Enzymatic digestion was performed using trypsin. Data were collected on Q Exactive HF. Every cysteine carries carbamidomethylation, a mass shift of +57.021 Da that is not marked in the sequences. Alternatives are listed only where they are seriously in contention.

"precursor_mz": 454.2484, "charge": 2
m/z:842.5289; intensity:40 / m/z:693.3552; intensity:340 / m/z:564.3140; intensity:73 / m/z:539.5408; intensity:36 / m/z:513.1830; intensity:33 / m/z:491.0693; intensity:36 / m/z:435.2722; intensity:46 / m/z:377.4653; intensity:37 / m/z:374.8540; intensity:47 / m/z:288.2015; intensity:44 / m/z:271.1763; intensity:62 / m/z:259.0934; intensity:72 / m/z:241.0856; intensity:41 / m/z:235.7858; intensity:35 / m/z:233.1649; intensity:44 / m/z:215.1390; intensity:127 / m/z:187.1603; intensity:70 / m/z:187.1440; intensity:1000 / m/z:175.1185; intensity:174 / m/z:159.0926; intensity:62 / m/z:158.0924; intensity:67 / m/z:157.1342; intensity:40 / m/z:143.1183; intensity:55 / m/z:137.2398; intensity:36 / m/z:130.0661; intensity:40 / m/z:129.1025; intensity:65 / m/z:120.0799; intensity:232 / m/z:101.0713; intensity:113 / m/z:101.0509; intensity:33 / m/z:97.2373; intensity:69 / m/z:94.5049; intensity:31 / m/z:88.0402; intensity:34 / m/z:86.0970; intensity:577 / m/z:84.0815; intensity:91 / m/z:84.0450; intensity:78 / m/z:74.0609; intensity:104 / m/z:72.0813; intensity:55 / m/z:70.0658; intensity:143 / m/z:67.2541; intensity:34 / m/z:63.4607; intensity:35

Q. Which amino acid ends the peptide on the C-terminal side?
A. R, that is, arginine.

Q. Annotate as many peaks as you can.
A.
74.0609,a1
84.0450,imm(E-H2O)
86.0970,imm(L/I)
120.0799,imm(F)
158.0924,y1-NH3
175.1185,y1
187.1440,a2
215.1390,b2
259.0934,int EE
271.1763,y2-NH3
288.2015,y2
435.2722,y3
564.3140,y4
693.3552,y5

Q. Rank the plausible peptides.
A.
1. TLEEFLR (99%)